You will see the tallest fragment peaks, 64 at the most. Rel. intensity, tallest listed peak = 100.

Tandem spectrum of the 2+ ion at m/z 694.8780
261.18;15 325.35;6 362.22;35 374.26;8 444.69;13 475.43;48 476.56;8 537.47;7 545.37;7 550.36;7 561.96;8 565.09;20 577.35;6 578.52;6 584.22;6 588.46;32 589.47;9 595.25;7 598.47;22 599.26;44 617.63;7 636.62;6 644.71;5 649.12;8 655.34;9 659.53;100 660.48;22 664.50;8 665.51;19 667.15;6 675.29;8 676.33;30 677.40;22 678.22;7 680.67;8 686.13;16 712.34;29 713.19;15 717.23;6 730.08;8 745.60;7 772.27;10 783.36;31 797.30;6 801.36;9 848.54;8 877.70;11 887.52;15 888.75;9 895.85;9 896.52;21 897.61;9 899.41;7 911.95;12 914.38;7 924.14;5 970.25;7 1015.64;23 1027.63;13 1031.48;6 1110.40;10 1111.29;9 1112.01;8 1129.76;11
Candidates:
  EMLQDIAILTGGK: firm
Calculated monoisotopic mass: 1387.7381 Da | Backbone bonds with an ion: 7 of 12 | Species: Butyrivibrio fibrisolvens | Observed mass: 1387.741 Da
Peak assignments: 261.18 (b2 or y3) | 362.22 (y4) | 374.26 (b3) | 475.43 (y5) | 476.56 (y5 iso1) | 565.09 (y11^2+) | 588.46 (y6) | 589.47 (y6 iso1) | 599.26 (b5-18) | 659.53 (y7) | 660.48 (y7 iso1) | 686.13 (precursor-18^2+) | 712.34 (b6-18) | 713.19 (b6-18 iso1) | 783.36 (b7-18) | 801.36 (b7) | 887.52 (y9) | 896.52 (b8-18) | 897.61 (b8-18 iso1) | 1015.64 (y10) | 1027.63 (b9)

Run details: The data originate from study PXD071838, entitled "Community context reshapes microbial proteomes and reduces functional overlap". Cleavage enzyme: trypsin. MS/MS fragmentation: CID. Fragment tolerance: 0.5 m/z.